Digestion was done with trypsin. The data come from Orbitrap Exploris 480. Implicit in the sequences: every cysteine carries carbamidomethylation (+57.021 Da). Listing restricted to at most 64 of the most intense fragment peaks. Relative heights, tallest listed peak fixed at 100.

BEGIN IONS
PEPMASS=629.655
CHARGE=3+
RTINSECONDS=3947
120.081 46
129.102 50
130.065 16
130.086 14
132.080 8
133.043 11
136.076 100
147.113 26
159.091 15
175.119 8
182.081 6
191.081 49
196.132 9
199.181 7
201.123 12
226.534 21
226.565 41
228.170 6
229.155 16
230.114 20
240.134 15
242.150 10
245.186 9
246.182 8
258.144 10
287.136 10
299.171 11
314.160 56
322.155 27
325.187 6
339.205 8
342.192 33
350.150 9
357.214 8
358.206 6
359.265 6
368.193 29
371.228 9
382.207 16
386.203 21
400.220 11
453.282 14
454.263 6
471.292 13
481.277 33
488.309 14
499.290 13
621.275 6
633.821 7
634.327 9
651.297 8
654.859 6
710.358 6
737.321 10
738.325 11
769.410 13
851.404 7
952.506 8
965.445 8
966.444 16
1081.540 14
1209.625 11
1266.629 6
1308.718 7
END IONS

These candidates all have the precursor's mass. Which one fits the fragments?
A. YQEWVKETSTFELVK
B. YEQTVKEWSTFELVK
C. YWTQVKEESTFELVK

The answer is C. b and y ions matched in the spectrum: 4 for A, 4 for B and 11 for C.

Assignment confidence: 99%
Annotated peaks: y1 (147.113), y2 (246.182), y3 (359.265), y4 (488.309), y8 (952.506), y9 (1081.540), y10 (1209.625), y11 (1308.718), y11++ (654.859), y13++ (769.410), b2 (350.150), y1-H2O (129.102), y1-NH3 (130.086), y2-H2O (228.170), y2-NH3 (229.155), a2 (322.155), int. VKE-H2O (339.205), int. VKE (357.214), imm F (120.081), imm Y (136.076), imm W (159.091)